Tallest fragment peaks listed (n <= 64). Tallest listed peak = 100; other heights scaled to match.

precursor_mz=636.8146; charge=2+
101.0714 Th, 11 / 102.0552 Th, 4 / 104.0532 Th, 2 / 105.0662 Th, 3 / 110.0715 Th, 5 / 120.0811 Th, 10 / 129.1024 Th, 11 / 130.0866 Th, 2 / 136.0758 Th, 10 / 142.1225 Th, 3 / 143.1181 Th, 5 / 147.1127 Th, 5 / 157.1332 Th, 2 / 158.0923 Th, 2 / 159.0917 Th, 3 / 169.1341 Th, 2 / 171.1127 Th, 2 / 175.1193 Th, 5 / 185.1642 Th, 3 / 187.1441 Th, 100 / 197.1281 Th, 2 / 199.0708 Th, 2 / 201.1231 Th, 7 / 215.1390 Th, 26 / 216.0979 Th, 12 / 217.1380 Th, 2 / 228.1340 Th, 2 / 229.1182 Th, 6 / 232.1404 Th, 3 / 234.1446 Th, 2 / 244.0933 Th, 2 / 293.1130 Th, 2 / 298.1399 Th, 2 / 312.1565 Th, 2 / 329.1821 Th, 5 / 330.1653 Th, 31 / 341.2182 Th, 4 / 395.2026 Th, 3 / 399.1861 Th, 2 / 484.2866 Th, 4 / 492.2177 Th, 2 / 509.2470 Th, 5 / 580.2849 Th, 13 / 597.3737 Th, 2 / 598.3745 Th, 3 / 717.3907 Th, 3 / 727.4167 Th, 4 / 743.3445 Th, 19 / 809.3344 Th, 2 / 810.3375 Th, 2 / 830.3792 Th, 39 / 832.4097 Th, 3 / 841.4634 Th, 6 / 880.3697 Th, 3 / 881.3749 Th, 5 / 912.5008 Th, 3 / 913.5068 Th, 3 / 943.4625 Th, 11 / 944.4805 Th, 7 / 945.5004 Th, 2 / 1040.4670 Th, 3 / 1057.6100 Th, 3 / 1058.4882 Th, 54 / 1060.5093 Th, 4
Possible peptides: {"TIDLSYANYGR": 0.50, "TIDISYANYGR": 0.50}
Marked peaks (top candidate): 136.0758 = imm. Y, 158.0923 = y1-17, 175.1193 = y1, 187.1441 = a2, 197.1281 = b2-18, 201.1231 = int LS, 215.1390 = b2, 229.1182 = int ID, 232.1404 = y2, 312.1565 = b3-18, 330.1653 = b3, 395.2026 = y3, 492.2177 = y4-17, 509.2470 = y4, 580.2849 = y5, 743.3445 = y6, 830.3792 = y7, 943.4625 = y8, 1058.4882 = y9

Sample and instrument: Sample: Nematostella vectensis. The protease here was trypsin. Spectra from Q Exactive. Multiply charged fragments may be listed at their singly charged m/z, since the data were charge-deconvoluted.